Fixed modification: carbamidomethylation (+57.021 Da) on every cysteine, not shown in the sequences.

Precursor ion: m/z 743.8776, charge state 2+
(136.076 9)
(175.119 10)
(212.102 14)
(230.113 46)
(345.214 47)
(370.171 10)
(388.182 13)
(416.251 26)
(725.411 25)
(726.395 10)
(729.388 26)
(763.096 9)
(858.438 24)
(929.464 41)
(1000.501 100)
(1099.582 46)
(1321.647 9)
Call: ASTQVAAEGQQAPTK 0.99
Elemental formula: C61H103N19O24
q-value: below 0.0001
Taxon: Myxococcus xanthus
Matched peaks:
- 345.214: y3
- 416.251: y4
- 729.388: y7
- 858.438: y8
- 929.464: y9
- 1000.501: y10
- 1099.582: y11
- 388.182: b4
- 370.171: b4-H2O
- 212.102: internal TQ-H2O
- 230.113: internal TQ

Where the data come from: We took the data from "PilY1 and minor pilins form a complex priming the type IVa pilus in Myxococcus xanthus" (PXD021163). Taxonomy: Myxococcus xanthus DK 1622. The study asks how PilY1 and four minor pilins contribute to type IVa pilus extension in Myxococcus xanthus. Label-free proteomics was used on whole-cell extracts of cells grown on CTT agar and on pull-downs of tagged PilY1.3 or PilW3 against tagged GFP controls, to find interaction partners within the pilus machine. Experimental condition: strain: DK1622 derivative. Digestion: trypsin. Instrument used: Q Exactive.